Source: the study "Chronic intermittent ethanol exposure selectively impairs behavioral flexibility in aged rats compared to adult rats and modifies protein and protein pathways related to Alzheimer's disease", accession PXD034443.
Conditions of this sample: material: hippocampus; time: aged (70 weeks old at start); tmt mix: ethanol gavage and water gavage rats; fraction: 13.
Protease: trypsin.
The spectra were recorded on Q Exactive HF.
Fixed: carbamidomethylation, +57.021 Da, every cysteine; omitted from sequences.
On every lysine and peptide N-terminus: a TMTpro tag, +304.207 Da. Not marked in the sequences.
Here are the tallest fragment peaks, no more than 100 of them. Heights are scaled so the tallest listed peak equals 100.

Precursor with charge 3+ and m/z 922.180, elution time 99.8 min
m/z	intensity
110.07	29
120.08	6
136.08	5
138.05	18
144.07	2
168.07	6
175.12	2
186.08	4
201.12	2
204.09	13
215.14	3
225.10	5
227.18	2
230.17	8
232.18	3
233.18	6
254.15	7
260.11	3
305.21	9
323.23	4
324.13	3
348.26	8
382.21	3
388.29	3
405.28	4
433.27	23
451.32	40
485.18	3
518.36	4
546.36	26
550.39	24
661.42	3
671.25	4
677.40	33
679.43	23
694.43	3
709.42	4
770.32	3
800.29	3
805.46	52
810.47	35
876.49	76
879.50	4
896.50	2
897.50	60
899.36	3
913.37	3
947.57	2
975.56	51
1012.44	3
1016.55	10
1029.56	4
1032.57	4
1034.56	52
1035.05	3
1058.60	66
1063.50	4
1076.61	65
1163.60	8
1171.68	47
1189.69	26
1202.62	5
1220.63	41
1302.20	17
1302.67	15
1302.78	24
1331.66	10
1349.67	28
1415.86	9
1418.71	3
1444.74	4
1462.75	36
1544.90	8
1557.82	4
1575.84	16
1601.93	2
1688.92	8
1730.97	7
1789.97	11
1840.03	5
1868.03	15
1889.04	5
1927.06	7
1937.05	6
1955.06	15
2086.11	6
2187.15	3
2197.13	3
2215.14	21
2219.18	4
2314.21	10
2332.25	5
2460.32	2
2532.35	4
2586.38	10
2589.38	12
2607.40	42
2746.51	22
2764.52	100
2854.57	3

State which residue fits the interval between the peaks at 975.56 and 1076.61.
Here the gap is 101.05, a match for threonine (T) with its residue mass of 101.05.

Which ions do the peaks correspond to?
451.32,y1 +K
550.39,y2 +V
679.43,y3 +E
810.47,y4 +M
897.50,y5 +S
1034.56,y6 +H
1163.60,y7 +E
1220.63,y8 +G
1349.67,y9 +E
1462.75,y10 +L
1575.84,y11 +I
1688.92,y12 +L
1789.97,y13 +T
1889.04,y14 +V
2219.18,y17 +MQA
2332.25,y18 +I
433.27,b1 +Q
546.36,b2 +I
677.40,b3 +M
805.46,b4 +Q
876.49,b5 +A
975.56,b6 +V
1076.61,b7 +T
1189.69,b8 +L
1302.78,b9 +I
1415.86,b10 +L
1544.90,b11 +E
1601.93,b12 +G
1730.97,b13 +E
1868.03,b14 +H
1955.06,b15 +S
2086.11,b16 +M
2215.14,b17 +E
2314.21,b18 +V
661.42,y3-H2O
879.50,y5-H2O
1016.55,y6-H2O
1202.62,y8-H2O
1331.66,y9-H2O
1444.74,y10-H2O
1557.82,y11-H2O
1058.60,b7-H2O
1171.68,b8-H2O
1937.05,b15-H2O
2197.13,b17-H2O
405.28,a1
518.36,a2
947.57,a6
1840.03,a14
1927.06,a15
2187.15,a17
2764.52,precursor
201.12,internal-VT
215.14,internal-TL
225.10,internal-HS
227.18,internal-LI
260.11,internal-MQ
324.13,internal-GEH
485.18,internal-EHSM
110.07,imm H
305.21,intact tag

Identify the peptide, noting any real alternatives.
QIMQAVTLILEGEHSMEVK
Assignment confidence: 99%
Alternative assignments: none

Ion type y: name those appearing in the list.
y1, y2, y3, y4, y5, y6, y7, y8, y9, y10, y11, y12, y13, y14, y17 and y18.

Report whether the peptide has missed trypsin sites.
None were missed.

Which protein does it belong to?
Armadillo repeat-containing protein 8 (Armc8, F1M943), residues 555 to 573.

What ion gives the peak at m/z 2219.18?
For m/z 2219.18, the assignment is y17: the last 17 residues (MQAVTLILEGEHSMEVK), charge 1+.